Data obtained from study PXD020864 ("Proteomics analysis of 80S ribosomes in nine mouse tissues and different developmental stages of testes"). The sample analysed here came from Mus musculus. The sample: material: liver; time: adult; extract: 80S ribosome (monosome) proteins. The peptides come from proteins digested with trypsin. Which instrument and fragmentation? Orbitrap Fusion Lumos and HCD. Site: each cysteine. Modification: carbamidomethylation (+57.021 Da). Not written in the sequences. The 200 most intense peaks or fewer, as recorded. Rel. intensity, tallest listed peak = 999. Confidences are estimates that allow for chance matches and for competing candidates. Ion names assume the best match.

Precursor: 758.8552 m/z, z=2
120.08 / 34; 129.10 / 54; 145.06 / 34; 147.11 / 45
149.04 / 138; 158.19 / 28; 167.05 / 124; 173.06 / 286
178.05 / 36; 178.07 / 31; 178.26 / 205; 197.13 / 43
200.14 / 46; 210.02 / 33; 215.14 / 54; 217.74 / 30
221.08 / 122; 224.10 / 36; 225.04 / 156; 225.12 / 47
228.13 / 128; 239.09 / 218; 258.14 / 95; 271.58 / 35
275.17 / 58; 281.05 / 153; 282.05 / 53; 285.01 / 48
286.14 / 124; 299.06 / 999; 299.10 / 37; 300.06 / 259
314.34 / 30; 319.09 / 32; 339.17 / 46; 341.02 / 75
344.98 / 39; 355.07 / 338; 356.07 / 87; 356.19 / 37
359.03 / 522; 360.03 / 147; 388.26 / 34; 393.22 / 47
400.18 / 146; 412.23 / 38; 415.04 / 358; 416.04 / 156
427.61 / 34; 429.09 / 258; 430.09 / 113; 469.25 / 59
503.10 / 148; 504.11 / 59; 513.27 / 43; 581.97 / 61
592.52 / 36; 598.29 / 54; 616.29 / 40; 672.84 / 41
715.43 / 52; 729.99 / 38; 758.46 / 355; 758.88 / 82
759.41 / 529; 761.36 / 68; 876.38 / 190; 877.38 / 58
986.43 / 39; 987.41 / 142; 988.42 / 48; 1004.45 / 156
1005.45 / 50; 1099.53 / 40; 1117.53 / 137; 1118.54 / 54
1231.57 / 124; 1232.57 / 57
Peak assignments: 147.11 y1 +K, 275.17 y2 +Q, 412.23 y3 +H, 469.25 y4 +G, 598.29 y5 +E, 761.36 y6 +Y, 876.38 y7 +D, 1004.45 y8 +Q, 1117.53 y9 +L, 1231.57 y10 +N, 616.29 y10^2+, 672.84 y11^2+ +I, 173.06 b1 +[+43.0058]-E, 286.14 b2 +I, 400.18 b3 +N, 513.27 b4 +L, 129.10 y1-H2O, 986.43 y8-H2O, 987.41 y8-NH3, 145.06 a1, 258.14 a2, 356.19 internal-NLQ, 877.38 y7 M+1, 988.42 y8-NH3 M+1, 1005.45 y8 M+1, 1118.54 y9 M+1, 1232.57 y10 M+1
Possible sequences:
* [+43.0058]-EINLQDYEGHQK, probability 0.90
Formula: C64H97N19O24; Precursor mass error: +0.3 ppm; Bond coverage: 11 of 11; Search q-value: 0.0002; Order not fixed by the main ion series: none